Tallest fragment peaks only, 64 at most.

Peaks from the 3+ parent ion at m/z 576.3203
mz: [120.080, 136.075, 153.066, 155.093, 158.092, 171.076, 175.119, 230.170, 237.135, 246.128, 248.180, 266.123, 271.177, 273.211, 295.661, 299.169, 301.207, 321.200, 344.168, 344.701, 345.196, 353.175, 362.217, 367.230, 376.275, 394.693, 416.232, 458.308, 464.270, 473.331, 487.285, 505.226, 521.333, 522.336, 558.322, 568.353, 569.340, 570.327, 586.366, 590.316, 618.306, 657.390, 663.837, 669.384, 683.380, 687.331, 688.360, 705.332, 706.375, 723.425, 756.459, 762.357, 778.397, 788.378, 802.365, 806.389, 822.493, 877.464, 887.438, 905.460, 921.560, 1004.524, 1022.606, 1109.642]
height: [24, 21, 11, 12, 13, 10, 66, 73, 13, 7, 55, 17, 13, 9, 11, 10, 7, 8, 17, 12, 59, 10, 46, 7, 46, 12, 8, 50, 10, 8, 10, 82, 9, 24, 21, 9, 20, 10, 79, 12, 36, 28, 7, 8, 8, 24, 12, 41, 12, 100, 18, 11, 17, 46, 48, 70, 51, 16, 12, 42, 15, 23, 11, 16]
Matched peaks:
ion	m/z
y1	175.12
y4	458.31
y5	586.37
y6	723.43
y6++	362.22
y7	822.49
y8	921.56
y9	1022.61
y10	1109.64
b1	345.20
b2	505.23
b3	618.31
b5	806.39
b6	905.46
b7	1004.52
b10++	663.84
y1-NH3	158.09
y2-NH3	271.18
y5-NH3	569.34
b4-H2O	687.33
b5-H2O	788.38
a3	590.32
a5	778.40
a6	877.46
internal VH	237.14
internal HQ	266.12
internal QGL	299.17
intact tag	230.17
Sequence: (tmt)-N(deam)C(cam)ISTVVHQGLIR
P(correct): 0.99
Modifications: a TMT 6/10/11-plex tag on the N-terminus, deamidation on N1 and carbamidomethylation on C2
Formula: C71[13C]4H128N21[15N]O22S
Calculated monoisotopic mass: 1725.9399 Da
Error: -0.5 ppm
Matched intensity: 64%
Backbone bonds with an ion: 11 of 12
From protein: DNA-dependent protein kinase catalytic subunit (PRKDC, P78527)
Location: 477-489
Protein's organism: Homo sapiens

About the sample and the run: Sample from Homo sapiens. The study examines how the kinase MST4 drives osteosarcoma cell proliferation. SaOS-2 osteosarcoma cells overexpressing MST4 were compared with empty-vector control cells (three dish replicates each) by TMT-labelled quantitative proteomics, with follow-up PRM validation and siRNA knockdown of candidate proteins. Recorded for this sample: strain: SaOS-2; material: osteosarcoma cells; tmt mix: MST4 overexpression and empty vector control, three replicates each. The sample was digested using trypsin. Instrument: Orbitrap Fusion (fragmentation by HCD).